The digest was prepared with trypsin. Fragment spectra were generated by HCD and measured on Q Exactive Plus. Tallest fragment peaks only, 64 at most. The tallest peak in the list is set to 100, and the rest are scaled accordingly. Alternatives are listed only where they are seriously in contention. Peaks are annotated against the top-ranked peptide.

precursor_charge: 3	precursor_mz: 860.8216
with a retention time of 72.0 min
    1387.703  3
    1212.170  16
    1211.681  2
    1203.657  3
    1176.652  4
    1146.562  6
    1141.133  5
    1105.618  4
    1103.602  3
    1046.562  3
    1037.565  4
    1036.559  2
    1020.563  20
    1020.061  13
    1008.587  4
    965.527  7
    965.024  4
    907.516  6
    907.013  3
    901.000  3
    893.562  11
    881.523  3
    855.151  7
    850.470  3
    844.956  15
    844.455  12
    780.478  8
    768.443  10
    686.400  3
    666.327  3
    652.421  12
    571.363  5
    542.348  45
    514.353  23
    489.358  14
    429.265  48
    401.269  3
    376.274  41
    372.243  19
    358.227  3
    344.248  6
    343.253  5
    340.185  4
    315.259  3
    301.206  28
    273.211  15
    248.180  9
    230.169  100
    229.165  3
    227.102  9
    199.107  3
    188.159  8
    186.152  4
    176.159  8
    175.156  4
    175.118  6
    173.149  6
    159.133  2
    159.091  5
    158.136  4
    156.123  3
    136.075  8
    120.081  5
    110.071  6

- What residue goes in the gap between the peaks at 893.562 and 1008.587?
  Gap of 115.025 observed, consistent with residue mass 115.027 for aspartate (D).

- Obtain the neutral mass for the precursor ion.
  2579.443 Da, calculated as (m/z − 1.00728) × 3.

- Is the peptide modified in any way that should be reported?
  Yes. To be listed: a TMT 6/10/11-plex tag on the N-terminus, carbamidomethylation on C9, a TMT 6/10/11-plex tag on K11 and a TMT 6/10/11-plex tag on K17.

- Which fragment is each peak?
  y1 +K(+229.16) = 376.274, y2 +L = 489.358, y3 +Y = 652.421, y4 +Q = 780.478, y5 +I = 893.562, y6 +D = 1008.587, y10^2 = 850.470, y11^2 +L = 907.013, y13^2 +PE = 1020.061, b1 +(+229.16)-A = 301.206, b2 +A = 372.243, b3 +G = 429.265, b4 +L = 542.348, b6 +PE = 768.443, b7 +L = 881.523, b12^2 = 844.455, b13^2 +I = 901.000, b14^2 +Q = 965.024, b15^2 +Y = 1046.562, a1 = 273.211, a2 = 344.248, a3 = 401.269, a4 = 514.353, parent-NH3^3 = 855.151, internal PE-CO = 199.107, internal PE = 227.102, internal LPE = 340.185, imm(Y) = 136.075, whole tag = 230.169, b12^2 iso1 = 844.956, y11^2 iso1 = 907.516, b14^2 iso1 = 965.527, y13^2 iso1 = 1020.563

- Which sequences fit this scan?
  * (+229.16)-AAGLPELSC(+57.02)SK(+229.16)DIQYLK(+229.16) [secure]

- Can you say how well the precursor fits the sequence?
  The m/z should be 860.8273 in theory, so the error is -6.7 ppm.

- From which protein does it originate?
  Phosphatidylinositol 4,5-bisphosphate 3-kinase catalytic subunit delta isoform (Pik3cd, O35904), residues 982 to 998; number of other genes with the same peptide: 1.

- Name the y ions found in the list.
  y1, y2, y3, y4, y5, y6, y10, y11 and y13.

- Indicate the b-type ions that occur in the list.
  b1, b2, b3, b4, b6, b7, b12, b13, b14 and b15.